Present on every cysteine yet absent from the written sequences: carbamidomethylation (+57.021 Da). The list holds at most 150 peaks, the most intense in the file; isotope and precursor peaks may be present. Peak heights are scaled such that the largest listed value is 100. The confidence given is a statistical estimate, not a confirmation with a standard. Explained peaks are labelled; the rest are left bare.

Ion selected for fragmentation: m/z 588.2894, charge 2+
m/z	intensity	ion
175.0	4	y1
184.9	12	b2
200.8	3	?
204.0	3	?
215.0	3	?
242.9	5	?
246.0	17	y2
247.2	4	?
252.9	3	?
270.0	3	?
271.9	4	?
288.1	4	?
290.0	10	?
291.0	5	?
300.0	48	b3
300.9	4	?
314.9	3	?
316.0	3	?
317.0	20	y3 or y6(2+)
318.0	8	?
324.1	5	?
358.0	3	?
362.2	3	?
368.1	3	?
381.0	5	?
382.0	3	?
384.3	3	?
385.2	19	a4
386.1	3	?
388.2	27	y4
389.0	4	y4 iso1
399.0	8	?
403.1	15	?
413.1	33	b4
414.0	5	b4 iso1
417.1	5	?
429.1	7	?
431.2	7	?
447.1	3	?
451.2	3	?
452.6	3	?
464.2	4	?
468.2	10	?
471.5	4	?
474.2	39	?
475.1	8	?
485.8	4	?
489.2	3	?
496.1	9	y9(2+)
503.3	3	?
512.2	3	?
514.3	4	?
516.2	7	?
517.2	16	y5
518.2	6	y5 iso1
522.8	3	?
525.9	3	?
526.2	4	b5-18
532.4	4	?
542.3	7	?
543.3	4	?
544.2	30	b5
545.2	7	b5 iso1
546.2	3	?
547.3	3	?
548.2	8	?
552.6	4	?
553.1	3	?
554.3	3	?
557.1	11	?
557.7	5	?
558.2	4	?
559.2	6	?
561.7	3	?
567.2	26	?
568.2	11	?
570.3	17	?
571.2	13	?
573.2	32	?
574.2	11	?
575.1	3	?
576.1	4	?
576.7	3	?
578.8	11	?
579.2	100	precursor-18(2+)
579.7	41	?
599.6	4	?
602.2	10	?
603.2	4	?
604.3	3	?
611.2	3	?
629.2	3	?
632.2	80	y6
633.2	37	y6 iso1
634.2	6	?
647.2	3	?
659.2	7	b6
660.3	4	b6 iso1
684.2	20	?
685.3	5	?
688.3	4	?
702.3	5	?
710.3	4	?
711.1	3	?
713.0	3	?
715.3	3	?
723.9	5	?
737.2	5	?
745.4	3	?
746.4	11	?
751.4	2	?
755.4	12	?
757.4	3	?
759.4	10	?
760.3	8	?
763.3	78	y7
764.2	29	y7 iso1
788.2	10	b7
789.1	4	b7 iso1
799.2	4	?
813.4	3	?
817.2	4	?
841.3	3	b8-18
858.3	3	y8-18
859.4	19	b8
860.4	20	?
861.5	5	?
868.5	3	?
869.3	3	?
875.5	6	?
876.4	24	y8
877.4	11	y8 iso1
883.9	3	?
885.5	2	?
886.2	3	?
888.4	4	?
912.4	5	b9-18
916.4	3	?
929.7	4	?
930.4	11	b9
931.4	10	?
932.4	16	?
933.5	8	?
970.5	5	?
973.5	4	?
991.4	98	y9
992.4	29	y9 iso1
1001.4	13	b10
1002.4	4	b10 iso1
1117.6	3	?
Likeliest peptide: AIDLMDEAAAR (confidence 0.99)
Molecular formula: C48H82N14O18S
Calculated mass: 1174.5652 Da
Precursor error: -0.8 ppm
Observed mass: 1174.564 Da
Order taken from the database: A1-I2

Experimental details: The sample was obtained from Rhizobium cf. leguminosarum. Digestion: trypsin. Instrument used: LTQ Orbitrap Elite. Fragmentation used: CID. Fragment m/z values are accurate only to about 0.5.